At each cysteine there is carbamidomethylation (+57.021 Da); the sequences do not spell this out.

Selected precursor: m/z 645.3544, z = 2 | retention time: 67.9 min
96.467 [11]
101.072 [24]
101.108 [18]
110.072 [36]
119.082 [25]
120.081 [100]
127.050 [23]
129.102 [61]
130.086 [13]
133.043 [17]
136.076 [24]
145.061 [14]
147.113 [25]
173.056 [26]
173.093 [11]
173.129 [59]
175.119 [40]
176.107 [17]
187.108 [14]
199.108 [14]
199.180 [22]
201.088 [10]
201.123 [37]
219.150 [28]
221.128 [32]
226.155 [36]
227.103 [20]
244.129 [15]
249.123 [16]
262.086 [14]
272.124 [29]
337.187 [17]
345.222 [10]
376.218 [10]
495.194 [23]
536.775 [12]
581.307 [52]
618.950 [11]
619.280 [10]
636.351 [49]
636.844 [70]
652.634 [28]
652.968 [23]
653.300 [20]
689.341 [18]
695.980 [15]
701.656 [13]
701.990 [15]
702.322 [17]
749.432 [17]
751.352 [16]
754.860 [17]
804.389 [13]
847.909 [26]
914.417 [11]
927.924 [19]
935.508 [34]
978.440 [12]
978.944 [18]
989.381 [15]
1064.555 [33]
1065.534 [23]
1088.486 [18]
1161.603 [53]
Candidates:
1) KPEWYQIAVR	high
Elemental formula: C61H92N16O15
Matched intensity: 31%
From protein: Tetratricopeptide repeat-containing protein (WBGene00118401, A0A2A6CA70)
Protein's organism: Pristionchus pacificus
Precursor neutral mass: 1288.694 Da
Annotation: 175.119 (y1), 345.222 (y3), 749.432 (y6), 935.508 (y7), 1064.555 (y8), 1161.603 (y9), 581.307 (y9^2+), 226.155 (b2), 337.187 (b3-18), 101.108 (a1), 636.351 (parent-18^2+), 636.844 (parent-17^2+), 101.072 (Q immonium), 136.076 (Y immonium)

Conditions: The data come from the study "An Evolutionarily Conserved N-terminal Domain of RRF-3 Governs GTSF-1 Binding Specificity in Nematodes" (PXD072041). Species listed for the study: Caenorhabditis briggsae and Pristionchus pacificus. The study tests whether the nematode GTSF-1 binds the RNA-dependent RNA polymerase RRF-3, rather than PIWI, across nematode species, and maps the binding domain. Immunoprecipitation with mass spectrometry of GTSF-1 from gravid adult lysates of C. briggsae and P. pacificus was compared with rabbit IgG control pull-downs or gtsf-1 deletion animals, with 4 biological replicates. Conditions of this sample: material: whole animals (gravid adults); genotype: wild type; treatment: IgG control (rabbit IgG); time: adult; extract: immunoprecipitation. The enzyme used for digestion was trypsin. Peptides were fragmented with HCD and the spectra were recorded on Q Exactive Plus.